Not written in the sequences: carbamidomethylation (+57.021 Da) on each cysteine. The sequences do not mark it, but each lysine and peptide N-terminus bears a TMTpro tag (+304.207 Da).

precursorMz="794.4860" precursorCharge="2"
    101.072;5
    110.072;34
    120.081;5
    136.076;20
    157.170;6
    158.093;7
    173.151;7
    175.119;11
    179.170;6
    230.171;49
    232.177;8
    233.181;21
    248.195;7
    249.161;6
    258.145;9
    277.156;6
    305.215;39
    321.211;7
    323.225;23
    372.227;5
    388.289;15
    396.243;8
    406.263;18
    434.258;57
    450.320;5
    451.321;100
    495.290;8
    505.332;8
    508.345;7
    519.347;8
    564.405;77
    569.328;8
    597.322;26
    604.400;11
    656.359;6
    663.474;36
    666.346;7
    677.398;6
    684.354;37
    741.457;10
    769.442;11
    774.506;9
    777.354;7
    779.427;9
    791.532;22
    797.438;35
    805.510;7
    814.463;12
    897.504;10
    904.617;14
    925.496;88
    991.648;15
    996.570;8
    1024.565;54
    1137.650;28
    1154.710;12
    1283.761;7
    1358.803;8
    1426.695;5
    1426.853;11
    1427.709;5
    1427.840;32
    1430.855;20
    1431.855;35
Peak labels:
* 101.072 = imm Q
* 136.076 = imm Y
* 305.215 = tag ion
* 406.263 = a(1)+
* 434.258 = b(1)+
* 451.321 = y(1)+
* 564.405 = y(2)+
* 569.328 = a(2)+
* 597.322 = b(2)+
* 656.359 = a(3)+
* 663.474 = y(3)+
* 666.346 = b(3)-H2O+
* 684.354 = b(3)+
* 769.442 = a(4)+
* 774.506 = y(4)-NH3+
* 779.427 = b(4)-H2O+
* 791.532 = y(4)+
* 797.438 = b(4)+
* 897.504 = a(5)+
* 904.617 = y(5)+
* 925.496 = b(5)+
* 991.648 = y(6)+
* 996.570 = a(6)+
* 1024.565 = b(6)+
* 1137.650 = b(7)+
* 1154.710 = y(7)+
Rank 1: EYSLQVLK
Match confidence: almost certain
Mods: only the fixed ones; Theoretical neutral mass: 1586.9529 Da; Mass error: +2.9 ppm; Intensity explained: 62%; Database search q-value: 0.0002; Source protein: Serine hydroxymethyltransferase, mitochondrial (SHMT2, P34897); Position in protein: 349-356; Protein's organism: Homo sapiens; Stretches of unproven order: none

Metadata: Proteolysis was carried out with trypsin. Peptide fragmentation: HCD.